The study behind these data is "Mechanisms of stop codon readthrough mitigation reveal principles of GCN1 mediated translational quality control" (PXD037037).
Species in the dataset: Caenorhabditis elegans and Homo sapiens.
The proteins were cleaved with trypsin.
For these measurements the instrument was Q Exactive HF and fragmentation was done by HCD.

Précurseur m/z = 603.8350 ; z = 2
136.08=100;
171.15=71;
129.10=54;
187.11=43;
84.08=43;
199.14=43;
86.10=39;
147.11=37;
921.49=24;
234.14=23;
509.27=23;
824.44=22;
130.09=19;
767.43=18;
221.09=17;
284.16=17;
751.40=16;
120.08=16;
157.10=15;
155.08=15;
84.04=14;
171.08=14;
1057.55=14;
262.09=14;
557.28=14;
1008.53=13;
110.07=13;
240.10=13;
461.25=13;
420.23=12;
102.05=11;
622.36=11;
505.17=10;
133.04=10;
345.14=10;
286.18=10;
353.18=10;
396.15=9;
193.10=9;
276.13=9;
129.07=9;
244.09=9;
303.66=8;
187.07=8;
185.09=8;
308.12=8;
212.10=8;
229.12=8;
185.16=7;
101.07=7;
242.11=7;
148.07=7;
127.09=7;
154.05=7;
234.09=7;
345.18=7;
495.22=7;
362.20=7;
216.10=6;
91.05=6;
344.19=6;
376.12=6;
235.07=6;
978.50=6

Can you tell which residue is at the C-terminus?
That is lysine (K).

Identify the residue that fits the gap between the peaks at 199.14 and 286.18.
The distance between the peaks is 87.04, which fits the residue mass of serine (S), 87.03.

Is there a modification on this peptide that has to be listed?
Yes. What should be reported: carbamidomethylation on C9.

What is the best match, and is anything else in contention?
VVSPGPLHC[Carbamidomethyl]LK (prob. 99%)

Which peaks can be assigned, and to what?
171.15 → a2+
129.10 → y1-H2O+
84.08 → imm(K-NH3)
199.14 → b2+
86.10 → imm(L/I)
147.11 → y1+
921.49 → y8+
824.44 → y7+
130.09 → y1-NH3+
767.43 → y6+
284.16 → internal VSP
557.28 → y4+
1008.53 → y9+
110.07 → imm(H)
461.25 → y8++
420.23 → y3+
133.04 → imm(C(cam))
286.18 → b3+
242.11 → internal SPG

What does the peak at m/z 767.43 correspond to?
Peak at m/z 767.43, assigned y6+: the last 6 residues (PLHCLK), charge 1+.